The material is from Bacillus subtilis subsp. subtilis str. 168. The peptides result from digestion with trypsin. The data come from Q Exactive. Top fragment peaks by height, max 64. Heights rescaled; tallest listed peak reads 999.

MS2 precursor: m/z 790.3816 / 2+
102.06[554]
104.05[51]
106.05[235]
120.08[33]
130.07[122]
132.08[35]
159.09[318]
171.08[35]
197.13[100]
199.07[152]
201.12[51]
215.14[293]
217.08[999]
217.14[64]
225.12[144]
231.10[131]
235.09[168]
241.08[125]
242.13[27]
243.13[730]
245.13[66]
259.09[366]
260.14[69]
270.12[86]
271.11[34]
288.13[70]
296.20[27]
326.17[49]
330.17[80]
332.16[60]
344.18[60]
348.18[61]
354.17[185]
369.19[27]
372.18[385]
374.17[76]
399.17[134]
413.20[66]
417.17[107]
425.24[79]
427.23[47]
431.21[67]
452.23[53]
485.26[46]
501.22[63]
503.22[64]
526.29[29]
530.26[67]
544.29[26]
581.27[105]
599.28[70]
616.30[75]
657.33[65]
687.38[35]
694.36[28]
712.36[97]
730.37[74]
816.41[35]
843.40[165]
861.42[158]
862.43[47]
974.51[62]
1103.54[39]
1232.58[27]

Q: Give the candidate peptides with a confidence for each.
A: WTELSLMIEELES
How sure: 0.99

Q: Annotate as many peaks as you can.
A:
102.06  immonium E
104.05  immonium M
106.05  y1
159.09  immonium W
217.08  y2-H2O
235.09  y2
260.14  a2
270.12  b2-H2O
288.13  b2
326.17  internal-TEL-H2O
330.17  y3-H2O
332.16  internal-SLM
344.18  internal-TEL
348.18  y3
354.17  internal-IEE-H2O
372.18  internal-IEE
374.17  internal-MIE
399.17  b3-H2O
417.17  b3
431.21  internal-TELS
485.26  internal-IEEL
501.22  internal-EELE
503.22  internal-MIEE
530.26  b4
599.28  b5-H2O
712.36  b6-H2O
730.37  b6
843.40  b7-H2O
861.42  b7
974.51  b8
1103.54  b9
1232.58  b10

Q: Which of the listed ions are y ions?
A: y1, y2 and y3.

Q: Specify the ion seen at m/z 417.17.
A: At m/z 417.17 the ion is b3, which denotes the first 3 residues (WTE), charge 1+.

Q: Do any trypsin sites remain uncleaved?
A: Missed sites: 0.